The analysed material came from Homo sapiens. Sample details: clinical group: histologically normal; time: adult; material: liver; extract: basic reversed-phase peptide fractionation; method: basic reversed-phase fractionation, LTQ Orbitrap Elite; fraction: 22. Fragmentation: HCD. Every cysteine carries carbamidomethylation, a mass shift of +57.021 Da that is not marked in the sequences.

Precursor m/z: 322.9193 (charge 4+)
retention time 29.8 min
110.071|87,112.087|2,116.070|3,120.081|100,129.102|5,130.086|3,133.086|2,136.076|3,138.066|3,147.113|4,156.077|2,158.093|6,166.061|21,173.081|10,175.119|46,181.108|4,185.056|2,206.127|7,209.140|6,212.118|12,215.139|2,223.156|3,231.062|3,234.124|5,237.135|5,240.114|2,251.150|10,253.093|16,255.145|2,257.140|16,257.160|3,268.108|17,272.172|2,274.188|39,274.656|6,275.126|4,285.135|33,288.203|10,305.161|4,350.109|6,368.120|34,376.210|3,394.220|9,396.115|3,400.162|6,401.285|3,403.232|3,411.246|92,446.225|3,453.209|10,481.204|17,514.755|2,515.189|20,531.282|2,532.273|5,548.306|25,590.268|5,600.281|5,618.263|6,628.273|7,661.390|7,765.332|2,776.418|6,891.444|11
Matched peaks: 110.071: immonium H | 112.087: immonium R-NH3 | 120.081: immonium F | 158.093: y1-NH3 | 175.119: y1 | 206.127: y3²⁺ | 209.140: internal-HV-CO | 223.156: internal-IH-CO | 231.062: internal-DD | 237.135: internal-HV | 251.150: internal-IH | 253.093: internal-HD | 257.140: internal-FH-CO | 257.160: y2-NH3 | 274.188: y2 | 274.656: y4²⁺ | 275.126: internal-HH | 285.135: internal-FH | 368.120: internal-HDD | 394.220: y3-NH3 | 400.162: internal-FHD | 411.246: y3 | 446.225: y7²⁺ | 481.204: internal-HDDI | 514.755: y8²⁺ | 515.189: internal-FHDD | 531.282: y4-NH3 | 548.306: y4 | 600.281: a5 | 628.273: b5 | 661.390: y5 | 776.418: y6 | 891.444: y7
Best candidate: LFHDDIHHVR
Estimated confidence: very high
PTMs: none | Elemental formula: C58H85N19O15 | Calculated mass: 1287.6473 Da | Precursor mass error: +0.7 ppm | Matched intensity: 80% | Bonds covered: 8 of 9 | Species: Homo sapiens | Neutral mass: 1287.648 Da | Order taken from the database: L1-F2